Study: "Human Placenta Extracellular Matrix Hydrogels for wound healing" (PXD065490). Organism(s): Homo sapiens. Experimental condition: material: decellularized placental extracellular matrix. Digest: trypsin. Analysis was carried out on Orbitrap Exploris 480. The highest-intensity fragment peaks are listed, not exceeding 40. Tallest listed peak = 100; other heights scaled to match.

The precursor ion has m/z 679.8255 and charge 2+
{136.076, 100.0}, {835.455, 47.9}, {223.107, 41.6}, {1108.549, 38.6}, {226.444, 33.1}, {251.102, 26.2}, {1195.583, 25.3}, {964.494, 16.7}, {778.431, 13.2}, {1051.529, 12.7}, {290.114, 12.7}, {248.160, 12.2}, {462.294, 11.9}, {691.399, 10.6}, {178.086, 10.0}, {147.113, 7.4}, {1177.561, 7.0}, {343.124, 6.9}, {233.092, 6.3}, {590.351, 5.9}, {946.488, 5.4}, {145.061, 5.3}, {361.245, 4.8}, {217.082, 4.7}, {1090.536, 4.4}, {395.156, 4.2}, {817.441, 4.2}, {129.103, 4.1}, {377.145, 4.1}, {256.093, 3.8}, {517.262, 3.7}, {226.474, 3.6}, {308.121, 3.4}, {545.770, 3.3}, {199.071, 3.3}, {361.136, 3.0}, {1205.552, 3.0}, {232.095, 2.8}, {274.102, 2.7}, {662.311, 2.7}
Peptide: YSGSEGSTQTLTK
Reliability: 99%
Modifications: none | Chemical formula: C56H91N15O24 | Calculated mass: 1357.6361 Da | Mass error: +0.2 ppm | Share of listed intensity explained: 89% | Backbone bonds with an ion: 12 of 12 | Protein: Protein S100-P (S100P, P25815) | Species: Homo sapiens | Neutral mass: 1357.636 Da
Explained peaks: 129.103 -> y1-H2O, 136.076 -> immonium Y, 145.061 -> int. SG, 147.113 -> y1, 199.071 -> int. SE-H2O, 217.082 -> int. SE, 223.107 -> a2, 232.095 -> int. SGS, 233.092 -> b2-H2O, 248.160 -> y2, 251.102 -> b2, 256.093 -> int. GSE-H2O, 274.102 -> int. GSE, 290.114 -> b3-H2O, 308.121 -> b3, 361.136 -> int. SGSE, 361.245 -> y3, 377.145 -> b4-H2O, 395.156 -> b4, 462.294 -> y4, 517.262 -> y10-H2O(2+), 545.770 -> y11-H2O(2+), 590.351 -> y5, 691.399 -> y6, 778.431 -> y7, 817.441 -> y8-H2O, 835.455 -> y8, 946.488 -> y9-H2O, 964.494 -> y9, 1051.529 -> y10, 1090.536 -> y11-H2O, 1108.549 -> y11, 1177.561 -> y12-H2O, 1195.583 -> y12